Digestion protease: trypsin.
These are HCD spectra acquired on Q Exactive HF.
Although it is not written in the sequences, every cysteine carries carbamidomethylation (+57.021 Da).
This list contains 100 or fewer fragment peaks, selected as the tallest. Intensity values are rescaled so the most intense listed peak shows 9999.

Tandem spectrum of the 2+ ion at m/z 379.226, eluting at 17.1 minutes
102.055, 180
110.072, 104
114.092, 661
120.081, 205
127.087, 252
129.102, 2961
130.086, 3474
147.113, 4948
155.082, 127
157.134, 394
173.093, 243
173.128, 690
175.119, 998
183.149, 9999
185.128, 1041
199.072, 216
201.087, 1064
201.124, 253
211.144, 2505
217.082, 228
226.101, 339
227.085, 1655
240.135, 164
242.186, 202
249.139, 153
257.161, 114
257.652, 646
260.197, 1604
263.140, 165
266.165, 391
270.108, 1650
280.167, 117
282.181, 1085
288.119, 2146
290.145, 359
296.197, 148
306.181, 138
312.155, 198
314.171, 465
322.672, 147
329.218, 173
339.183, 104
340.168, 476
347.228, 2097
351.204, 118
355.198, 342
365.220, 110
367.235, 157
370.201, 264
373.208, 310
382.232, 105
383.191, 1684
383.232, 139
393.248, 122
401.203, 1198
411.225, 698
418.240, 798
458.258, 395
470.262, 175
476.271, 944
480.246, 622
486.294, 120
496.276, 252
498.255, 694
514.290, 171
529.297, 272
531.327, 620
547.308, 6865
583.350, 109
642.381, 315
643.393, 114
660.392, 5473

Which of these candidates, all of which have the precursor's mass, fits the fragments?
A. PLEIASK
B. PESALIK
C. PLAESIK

Pick C, PLAESIK. Ion matches (b and y): 4 for A, 4 for B and 10 for C.

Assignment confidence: 99%
Labelled peaks: 102.055 (Imm-E), 129.102 (y1-H2O), 130.086 (y1-NH3), 147.113 (y1), 157.134 (LA-CO internal), 173.093 (AE-CO internal), 173.128 (SI-CO internal), 183.149 (a2), 185.128 (LA internal), 199.072 (ES-H2O internal), 201.087 (AE internal), 201.124 (SI internal), 211.144 (b2), 217.082 (ES internal), 242.186 (y2-H2O), 260.197 (y2), 270.108 (AES-H2O internal), 282.181 (b3), 288.119 (AES internal), 314.171 (LAE internal), 329.218 (y3-H2O), 347.228 (y3), 383.232 (a4), 401.203 (LAES internal), 411.225 (b4), 458.258 (y4-H2O), 470.262 (a5), 476.271 (y4), 480.246 (b5-H2O), 498.255 (b5), 529.297 (y5-H2O), 547.308 (y5), 642.381 (y6-H2O), 660.392 (y6)